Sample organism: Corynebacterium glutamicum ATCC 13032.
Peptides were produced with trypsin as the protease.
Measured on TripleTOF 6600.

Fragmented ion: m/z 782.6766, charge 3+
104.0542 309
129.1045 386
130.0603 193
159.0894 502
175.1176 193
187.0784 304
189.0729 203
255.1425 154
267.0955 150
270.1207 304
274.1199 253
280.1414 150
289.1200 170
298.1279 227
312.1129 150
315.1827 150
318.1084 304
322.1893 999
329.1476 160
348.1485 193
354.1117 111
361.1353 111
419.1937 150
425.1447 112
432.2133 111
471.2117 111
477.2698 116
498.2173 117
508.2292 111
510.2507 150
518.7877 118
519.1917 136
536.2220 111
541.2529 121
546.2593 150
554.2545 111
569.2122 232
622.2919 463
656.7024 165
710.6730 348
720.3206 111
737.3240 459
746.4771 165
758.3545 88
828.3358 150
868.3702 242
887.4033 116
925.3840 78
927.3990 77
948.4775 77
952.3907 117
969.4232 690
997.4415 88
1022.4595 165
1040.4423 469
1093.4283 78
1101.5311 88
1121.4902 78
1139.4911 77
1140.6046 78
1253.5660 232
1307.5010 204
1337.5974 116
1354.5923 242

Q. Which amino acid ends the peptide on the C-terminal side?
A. The residue is arginine (R).

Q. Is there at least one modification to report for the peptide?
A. No.

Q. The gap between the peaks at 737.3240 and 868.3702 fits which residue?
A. The two peaks differ by 131.0462; this matches methionine (M), residue mass 131.0405.

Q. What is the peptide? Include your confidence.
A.
1) MGEWSADSKTNVATMDANDFR	secure, 99%

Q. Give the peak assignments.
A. Imm-M (104.05), Imm-W (159.09), y1 (175.12), b2 (189.07), int WS (274.12), b3 (318.11), y2 (322.19), int SADS (361.14), int DSKT (432.21), y5 (622.29), y6 (737.32), y7 (868.37), y8-NH3 (952.39), y8 (969.42), y9 (1040.44), y10-H2O (1121.49), y11 (1253.57), y12-NH3 (1337.60), y12 (1354.59)

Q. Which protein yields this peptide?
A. Isocitrate dehydrogenase [NADP] (icd, P50216), residues 160 to 180.

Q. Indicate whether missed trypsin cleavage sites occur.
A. 1, C-terminal to K9.

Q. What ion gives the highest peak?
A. m/z 322.1893 is labelled y2, which refers to the last 2 residues (FR), charge 1+.